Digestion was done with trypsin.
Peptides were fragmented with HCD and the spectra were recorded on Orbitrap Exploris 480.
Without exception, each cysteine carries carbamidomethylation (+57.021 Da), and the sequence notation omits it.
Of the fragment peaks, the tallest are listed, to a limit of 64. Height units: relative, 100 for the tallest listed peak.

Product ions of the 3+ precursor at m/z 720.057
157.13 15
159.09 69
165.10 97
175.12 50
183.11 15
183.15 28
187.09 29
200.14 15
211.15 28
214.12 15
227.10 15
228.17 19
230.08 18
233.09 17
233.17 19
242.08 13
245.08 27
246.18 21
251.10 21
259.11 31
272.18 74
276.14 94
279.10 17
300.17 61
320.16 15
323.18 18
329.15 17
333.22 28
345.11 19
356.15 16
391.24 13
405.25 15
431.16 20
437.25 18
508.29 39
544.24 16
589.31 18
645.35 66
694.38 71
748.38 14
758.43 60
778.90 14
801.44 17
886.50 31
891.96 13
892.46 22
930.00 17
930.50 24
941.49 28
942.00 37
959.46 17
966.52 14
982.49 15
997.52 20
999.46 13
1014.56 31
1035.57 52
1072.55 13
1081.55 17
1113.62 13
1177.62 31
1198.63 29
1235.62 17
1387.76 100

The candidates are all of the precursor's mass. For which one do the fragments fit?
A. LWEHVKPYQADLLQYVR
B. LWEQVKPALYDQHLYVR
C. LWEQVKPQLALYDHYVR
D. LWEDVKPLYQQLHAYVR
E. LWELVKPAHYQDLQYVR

Answer: D

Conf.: 99%
Annotation:
159.09 → immonium W
175.12 → y_1
183.15 → internal PL-CO
211.15 → internal PL
228.17 → internal VK
245.08 → internal ED
272.18 → a_2
300.17 → b_2
323.18 → y_5 2+
431.16 → internal WED
437.25 → y_3
508.29 → y_4
544.24 → b_4
589.31 → y_9 2+
645.35 → y_5
694.38 → y_11 2+
758.43 → y_6
886.50 → y_7
930.00 → y_15 2+
930.50 → y_15 2+ M+1
997.52 → y_8-NH3
1014.56 → y_8
1177.62 → y_9
1387.76 → y_11